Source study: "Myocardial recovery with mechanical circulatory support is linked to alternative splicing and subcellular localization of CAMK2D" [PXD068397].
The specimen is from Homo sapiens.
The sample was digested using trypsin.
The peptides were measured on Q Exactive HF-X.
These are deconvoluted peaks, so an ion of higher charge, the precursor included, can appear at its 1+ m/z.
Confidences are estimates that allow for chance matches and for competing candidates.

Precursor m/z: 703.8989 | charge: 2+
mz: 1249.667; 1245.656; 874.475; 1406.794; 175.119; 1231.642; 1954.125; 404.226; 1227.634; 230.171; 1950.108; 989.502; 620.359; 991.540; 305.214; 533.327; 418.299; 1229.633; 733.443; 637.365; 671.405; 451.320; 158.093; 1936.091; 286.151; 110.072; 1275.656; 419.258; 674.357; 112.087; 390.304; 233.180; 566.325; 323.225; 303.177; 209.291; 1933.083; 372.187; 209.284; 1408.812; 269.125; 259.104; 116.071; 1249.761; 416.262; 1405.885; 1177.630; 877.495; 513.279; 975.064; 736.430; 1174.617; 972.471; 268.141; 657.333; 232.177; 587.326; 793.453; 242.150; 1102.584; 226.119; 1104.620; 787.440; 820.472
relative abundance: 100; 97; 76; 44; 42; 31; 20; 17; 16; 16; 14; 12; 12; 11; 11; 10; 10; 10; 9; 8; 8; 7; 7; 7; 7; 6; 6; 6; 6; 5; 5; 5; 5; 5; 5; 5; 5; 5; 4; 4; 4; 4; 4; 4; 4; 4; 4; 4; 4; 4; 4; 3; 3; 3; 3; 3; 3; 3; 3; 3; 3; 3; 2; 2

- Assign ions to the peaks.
  112.087: Imm-R-NH3
158.093: y1-NH3
175.119: y1
259.104: internal SGN
286.151: y2-NH3
303.177: y2
305.214: tag ion
372.187: internal ISGN
390.304: a1
416.262: y3
418.299: b1
513.279: y4-NH3
533.327: b2
587.326: y5
620.359: b3
657.333: y6-NH3
674.357: y6
733.443: b4
787.440: y7
820.472: b5
874.475: y8
877.495: b6
972.471: y9-NH3
989.502: y9
991.540: b7
1104.620: b8
1406.794: precursor

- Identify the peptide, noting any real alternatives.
  [TMTpro]-LDSISGNLQR (99%)

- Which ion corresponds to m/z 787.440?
  The signal at m/z 787.440 is annotated y7: the last 7 residues (ISGNLQR), charge 1+.

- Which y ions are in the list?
  y1, y2, y3, y5, y6, y7, y8 and y9.